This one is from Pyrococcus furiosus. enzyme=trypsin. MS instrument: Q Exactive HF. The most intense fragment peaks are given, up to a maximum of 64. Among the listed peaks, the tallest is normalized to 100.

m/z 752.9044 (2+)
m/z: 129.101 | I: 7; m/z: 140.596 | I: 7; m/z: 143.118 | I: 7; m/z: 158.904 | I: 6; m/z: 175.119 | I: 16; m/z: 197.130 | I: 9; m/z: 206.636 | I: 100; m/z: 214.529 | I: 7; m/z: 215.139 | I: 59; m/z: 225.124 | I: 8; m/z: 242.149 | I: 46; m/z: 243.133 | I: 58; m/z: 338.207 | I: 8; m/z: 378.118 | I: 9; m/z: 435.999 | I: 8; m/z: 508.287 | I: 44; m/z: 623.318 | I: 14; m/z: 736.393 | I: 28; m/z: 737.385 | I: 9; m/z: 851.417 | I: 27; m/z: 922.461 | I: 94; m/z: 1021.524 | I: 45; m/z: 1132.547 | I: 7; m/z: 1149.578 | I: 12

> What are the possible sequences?
1. ELLQVADIDYVAR (prob. 99%)

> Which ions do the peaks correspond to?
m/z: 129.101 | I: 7 unassigned; m/z: 140.596 | I: 7 unassigned; m/z: 143.118 | I: 7 unassigned; m/z: 158.904 | I: 6 unassigned; m/z: 175.119 | I: 16 y1; m/z: 197.130 | I: 9 unassigned; m/z: 206.636 | I: 100 unassigned; m/z: 214.529 | I: 7 unassigned; m/z: 215.139 | I: 59 a2; m/z: 225.124 | I: 8 b2-H2O; m/z: 242.149 | I: 46 int. LQ; m/z: 243.133 | I: 58 b2; m/z: 338.207 | I: 8 b3-H2O; m/z: 378.118 | I: 9 unassigned; m/z: 435.999 | I: 8 unassigned; m/z: 508.287 | I: 44 y4; m/z: 623.318 | I: 14 y5; m/z: 736.393 | I: 28 y6; m/z: 737.385 | I: 9 unassigned; m/z: 851.417 | I: 27 y7; m/z: 922.461 | I: 94 y8; m/z: 1021.524 | I: 45 y9; m/z: 1132.547 | I: 7 y10-NH3; m/z: 1149.578 | I: 12 y10

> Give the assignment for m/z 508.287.
Identity of m/z 508.287: y4 - the last 4 residues (YVAR), charge 1+.

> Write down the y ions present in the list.
y1, y4, y5, y6, y7, y8, y9 and y10.

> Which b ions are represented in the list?
b2.

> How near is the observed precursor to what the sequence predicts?
The error is +0.6 ppm relative to the theoretical m/z of 752.9039.